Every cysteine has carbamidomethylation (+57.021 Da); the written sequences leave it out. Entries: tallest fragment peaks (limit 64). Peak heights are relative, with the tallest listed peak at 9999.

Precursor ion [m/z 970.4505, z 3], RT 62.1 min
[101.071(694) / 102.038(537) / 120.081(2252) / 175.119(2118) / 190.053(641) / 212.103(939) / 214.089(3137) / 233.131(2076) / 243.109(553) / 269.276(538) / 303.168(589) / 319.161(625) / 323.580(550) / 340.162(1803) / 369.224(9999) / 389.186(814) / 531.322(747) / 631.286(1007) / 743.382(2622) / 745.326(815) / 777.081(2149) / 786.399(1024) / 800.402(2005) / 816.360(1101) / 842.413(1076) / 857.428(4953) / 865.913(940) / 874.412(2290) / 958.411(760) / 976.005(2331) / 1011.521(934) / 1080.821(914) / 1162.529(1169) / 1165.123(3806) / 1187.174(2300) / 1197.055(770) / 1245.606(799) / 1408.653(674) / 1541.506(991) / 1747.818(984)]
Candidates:
1. M[+15.9949]IQNQNAAFQPNQYQM[+15.9949]LGGPGGYPPR	0.90
Elemental formula: C126H189N37O39S2
Theoretical neutral mass: 2908.3385 Da
Mass error: -3.0 ppm
Matched intensity: 63%
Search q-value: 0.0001
Protein match: 5'-3' exoribonuclease 2 (Xrn2, Q9DBR1)
Residues: 896-921
Taxon: Mus musculus
Precursor neutral mass: 2908.330 Da
Order not fixed by the main ion series: M1-Q3, N4-Q5, A8-Q10, P11-Q13, Q15-L17, P20-Y23
What each peak is:
[101.071(694) imm Q / 102.038(537) ? / 120.081(2252) imm F / 175.119(2118) y1+ / 190.053(641) ? / 212.103(939) PN internal / 214.089(3137) ? / 233.131(2076) a2+ / 243.109(553) QN internal / 269.276(538) ? / 303.168(589) ? / 319.161(625) ? / 323.580(550) ? / 340.162(1803) QPN internal / 369.224(9999) y3+ / 389.186(814) b3+ / 531.322(747) ? / 631.286(1007) b5+ / 743.382(2622) y7+ / 745.326(815) b6+ / 777.081(2149) ? / 786.399(1024) ? / 800.402(2005) y8+ / 816.360(1101) b7+ / 842.413(1076) y16-CH4SO++ / 857.428(4953) y9+ / 865.913(940) ? / 874.412(2290) y16++ / 958.411(760) ? / 976.005(2331) ? / 1011.521(934) ? / 1080.821(914) ? / 1162.529(1169) b10+ / 1165.123(3806) ? / 1187.174(2300) ? / 1197.055(770) ? / 1245.606(799) y12+ / 1408.653(674) y13+ / 1541.506(991) ? / 1747.818(984) y16+]

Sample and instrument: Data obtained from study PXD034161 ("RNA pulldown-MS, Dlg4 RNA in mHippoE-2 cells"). Species of origin: Mus musculus. Proteolytic enzyme: trypsin. The spectra were recorded on Q Exactive HF.